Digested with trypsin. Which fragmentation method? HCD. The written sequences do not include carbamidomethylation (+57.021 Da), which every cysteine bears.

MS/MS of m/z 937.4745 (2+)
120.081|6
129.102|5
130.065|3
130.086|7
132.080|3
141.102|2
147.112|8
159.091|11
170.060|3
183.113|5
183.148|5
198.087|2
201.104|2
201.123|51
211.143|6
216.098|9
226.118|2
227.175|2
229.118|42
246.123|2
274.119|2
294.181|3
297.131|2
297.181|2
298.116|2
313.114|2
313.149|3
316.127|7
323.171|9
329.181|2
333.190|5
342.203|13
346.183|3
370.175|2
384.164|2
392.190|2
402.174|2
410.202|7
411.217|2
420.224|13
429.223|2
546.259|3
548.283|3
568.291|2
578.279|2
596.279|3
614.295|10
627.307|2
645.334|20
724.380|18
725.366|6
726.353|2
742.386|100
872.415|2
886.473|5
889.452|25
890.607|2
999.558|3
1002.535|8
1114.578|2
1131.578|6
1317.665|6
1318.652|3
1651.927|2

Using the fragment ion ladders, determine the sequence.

For precursor m/z 937.4745 and charge 2+: neutral mass 1872.934 Da.

Beginning at water plus a proton (19.018), read the y ions from the C-terminus:
y1 147.112: +128.094 = K
y2 333.190: +186.078 = W
y3 420.224: +87.034 = S
y4 548.283: +128.059 = Q
y5 645.334: +97.051 = P
y6 742.386: +97.052 = P
y7 889.452: +147.066 = F
y8 1002.535: +113.083 = L/I
y9 1131.578: +129.043 = E
y10 1317.665: +186.087 = W
Delta (MH+ - last y): 556.28 = an open gap

b series, read from the N-terminus, beginning at a proton (1.007):
b2 229.118: +228.111 = perhaps D + L/I, or E + V, or M + P (order unknown)
b3 342.203: +113.085 = L/I
b 872.415: +530.212 = an open gap

b 342.203 plus y 1317.665 differs from the neutral mass plus two protons by 215.08 = perhaps N + T, or Q + S (order unknown)

Putting the steps together: (228.111 Da)L(215.08 Da)WELFPPQSWK. This is not a full sequence. I and L are not distinguished.

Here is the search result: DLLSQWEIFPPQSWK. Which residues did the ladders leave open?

DL accounts for the 228.111 gap (calc. 228.111).
SQ accounts for the 215.08 gap (calc. 215.091).
Its calculated mass is 1872.941 Da, and the precursor gives 1872.934.

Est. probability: 99%
Annotated peaks:
147.112 y(1)
333.190 y(2)
420.224 y(3)
548.283 y(4)
645.334 y(5)
742.386 y(6)
889.452 y(7)
1002.535 y(8)
1131.578 y(9)
1317.665 y(10)
229.118 b(2)
342.203 b(3)
872.415 b(7)
129.102 y(1)-H2O
130.086 y(1)-NH3
724.380 y(6)-H2O
411.217 b(4)-H2O
725.366 b(6)-H2O
726.353 b(6)-NH3
201.123 a(2)
198.087 internal SQ-H2O
216.098 internal SQ
226.118 internal PQ
227.175 internal LL
246.123 internal SW-CO
274.119 internal SW
298.116 internal WE-H2O
313.149 internal PQS
316.127 internal WE
323.171 internal PPQ
329.181 internal LSQ
384.164 internal SQW-H2O
402.174 internal SQW
410.202 internal PPQS
596.279 internal PPQSW
120.081 immonium F
159.091 immonium W